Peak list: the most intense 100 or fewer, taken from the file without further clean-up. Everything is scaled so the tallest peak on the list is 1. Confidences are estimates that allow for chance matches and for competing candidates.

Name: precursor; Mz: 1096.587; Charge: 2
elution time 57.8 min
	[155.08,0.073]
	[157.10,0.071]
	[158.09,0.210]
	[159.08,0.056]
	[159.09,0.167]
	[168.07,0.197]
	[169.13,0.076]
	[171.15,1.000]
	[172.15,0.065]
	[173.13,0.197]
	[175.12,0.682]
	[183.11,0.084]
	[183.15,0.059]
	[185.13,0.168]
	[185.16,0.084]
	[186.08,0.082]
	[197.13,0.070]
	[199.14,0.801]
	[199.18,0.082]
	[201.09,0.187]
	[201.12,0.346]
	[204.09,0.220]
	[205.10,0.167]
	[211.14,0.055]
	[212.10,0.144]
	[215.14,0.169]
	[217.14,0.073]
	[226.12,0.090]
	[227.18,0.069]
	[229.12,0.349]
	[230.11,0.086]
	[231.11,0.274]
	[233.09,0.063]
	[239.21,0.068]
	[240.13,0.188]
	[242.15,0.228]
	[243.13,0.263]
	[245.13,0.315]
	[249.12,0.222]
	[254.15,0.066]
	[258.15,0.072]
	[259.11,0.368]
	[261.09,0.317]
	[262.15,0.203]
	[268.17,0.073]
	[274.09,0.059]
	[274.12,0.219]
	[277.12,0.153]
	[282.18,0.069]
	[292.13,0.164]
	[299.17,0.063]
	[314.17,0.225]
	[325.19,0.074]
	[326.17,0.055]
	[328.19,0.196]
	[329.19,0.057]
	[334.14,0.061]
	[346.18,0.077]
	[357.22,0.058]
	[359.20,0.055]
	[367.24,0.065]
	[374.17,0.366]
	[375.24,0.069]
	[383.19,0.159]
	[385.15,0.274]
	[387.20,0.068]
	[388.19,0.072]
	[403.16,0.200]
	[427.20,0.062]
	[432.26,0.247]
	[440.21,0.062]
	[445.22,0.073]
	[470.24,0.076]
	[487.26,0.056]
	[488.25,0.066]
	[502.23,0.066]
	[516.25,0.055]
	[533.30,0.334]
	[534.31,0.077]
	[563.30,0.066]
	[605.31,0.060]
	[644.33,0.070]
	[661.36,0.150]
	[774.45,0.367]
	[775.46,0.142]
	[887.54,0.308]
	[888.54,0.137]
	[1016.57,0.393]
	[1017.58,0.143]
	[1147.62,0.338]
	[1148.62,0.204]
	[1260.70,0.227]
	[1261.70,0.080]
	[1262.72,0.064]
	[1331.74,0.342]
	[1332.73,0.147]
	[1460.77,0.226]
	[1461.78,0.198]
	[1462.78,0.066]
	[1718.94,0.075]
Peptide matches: {"VVEFGSLEALMELLQTGLSR": "99%"}
Share of listed intensity explained: 77%
Source protein: Kinesin-like protein KIF12 (KIF12, Q96FN5)
Protein positions: 195-214
Organism: Homo sapiens
Fragment ions: 158.09 (y1-NH3), 159.08 (internal TG), 171.15 (a2), 172.15 (a2 iso1), 173.13 (internal SL-CO), 175.12 (y1), 183.11 (internal SL-H2O), 185.13 (internal AL), 199.14 (b2), 199.18 (internal LL-CO), 201.09 (internal EA), 201.12 (internal SL), 205.10 (internal FG), 212.10 (internal QT-H2O), 215.14 (internal LE-CO), 227.18 (internal LL), 229.12 (internal VE), 230.11 (internal QT), 233.09 (internal ME-CO), 240.13 (internal GSL-H2O), 242.15 (internal LQ), 243.13 (internal LE), 245.13 (y2-NH3), 249.12 (internal EF-CO), 258.15 (internal GSL), 259.11 (internal EF-H2O), 261.09 (internal ME), 262.15 (y2), 274.12 (internal FGS-H2O), 277.12 (internal EF), 292.13 (internal FGS), 314.17 (internal LEA), 328.19 (b3), 329.19 (b3 iso1), 334.14 (internal EFG), 374.17 (internal LME), 375.24 (y3), 432.26 (y4), 533.30 (y5), 534.31 (y5 iso1), 644.33 (y6-NH3), 661.36 (y6), 774.45 (y7), 775.46 (y7 iso1), 887.54 (y8), 888.54 (y8 iso1), 1016.57 (y9), 1017.58 (y9 iso1), 1147.62 (y10), 1148.62 (y10 iso1), 1260.70 (y11), 1261.70 (y11 iso1), 1262.72 (y11 iso2), 1331.74 (y12), 1332.73 (y12 iso1), 1460.77 (y13), 1461.78 (y13 iso1), 1462.78 (y13 iso2)

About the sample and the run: The specimen is from Homo sapiens. Sample details: material: urinary exosomes. Enzymatic digestion was performed using trypsin. Peptide fragmentation: HCD.